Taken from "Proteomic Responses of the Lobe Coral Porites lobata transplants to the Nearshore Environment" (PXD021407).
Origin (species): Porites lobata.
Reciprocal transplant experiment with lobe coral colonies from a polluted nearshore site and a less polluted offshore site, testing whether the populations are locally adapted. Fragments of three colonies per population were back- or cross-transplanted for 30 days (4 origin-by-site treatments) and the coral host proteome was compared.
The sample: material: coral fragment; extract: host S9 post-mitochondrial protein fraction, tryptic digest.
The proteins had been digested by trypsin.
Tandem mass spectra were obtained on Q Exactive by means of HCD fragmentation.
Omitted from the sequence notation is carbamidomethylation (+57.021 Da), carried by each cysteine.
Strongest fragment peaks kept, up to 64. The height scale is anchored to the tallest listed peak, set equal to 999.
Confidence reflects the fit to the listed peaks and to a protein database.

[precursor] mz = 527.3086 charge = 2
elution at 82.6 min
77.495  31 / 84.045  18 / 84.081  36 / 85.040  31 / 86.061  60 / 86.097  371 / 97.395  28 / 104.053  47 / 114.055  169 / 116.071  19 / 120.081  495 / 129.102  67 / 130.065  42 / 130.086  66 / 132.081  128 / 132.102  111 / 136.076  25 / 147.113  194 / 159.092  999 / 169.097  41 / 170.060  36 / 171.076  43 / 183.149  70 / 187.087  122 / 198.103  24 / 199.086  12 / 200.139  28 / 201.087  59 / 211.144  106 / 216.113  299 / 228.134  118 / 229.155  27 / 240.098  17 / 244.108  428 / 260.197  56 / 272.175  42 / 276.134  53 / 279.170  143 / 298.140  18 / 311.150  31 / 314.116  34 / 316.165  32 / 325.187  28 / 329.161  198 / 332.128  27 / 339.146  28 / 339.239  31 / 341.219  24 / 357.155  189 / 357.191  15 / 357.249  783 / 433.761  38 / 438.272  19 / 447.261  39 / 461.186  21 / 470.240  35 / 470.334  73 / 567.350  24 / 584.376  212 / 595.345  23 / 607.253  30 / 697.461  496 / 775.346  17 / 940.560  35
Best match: (+42.01)-AGWINIPLK (0.99)
Molecular formula: C51H80N12O12
Error: +0.7 ppm
Intensity explained: 75%
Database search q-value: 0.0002
Source protein: BRO1 domain-containing protein (PLOB_00010424, A0ABN8QSV1)
Location: 2-10
Measured neutral mass: 1052.603 Da
Assigned peaks: 84.081 immonium K-NH3; 86.061 a1; 86.097 immonium L/I; 114.055 b1; 129.102 y1-H2O; 130.086 y1-NH3; 147.113 y1; 159.092 immonium W; 171.076 b2; 183.149 IP-CO internal; 200.139 IN-CO internal; 211.144 IP internal; 216.113 GW-CO internal; 228.134 IN internal; 244.108 GW internal; 260.197 y2; 325.187 NIP internal; 329.161 a3; 339.146 b3-H2O; 339.239 y3-H2O; 341.219 INI internal; 357.155 b3; 357.191 GWI internal; 357.249 y3; 433.761 y7-NH3²⁺; 438.272 INIP internal; 470.240 b4; 470.334 y4; 567.350 y5-NH3; 584.376 y5; 697.461 y6; 940.560 y8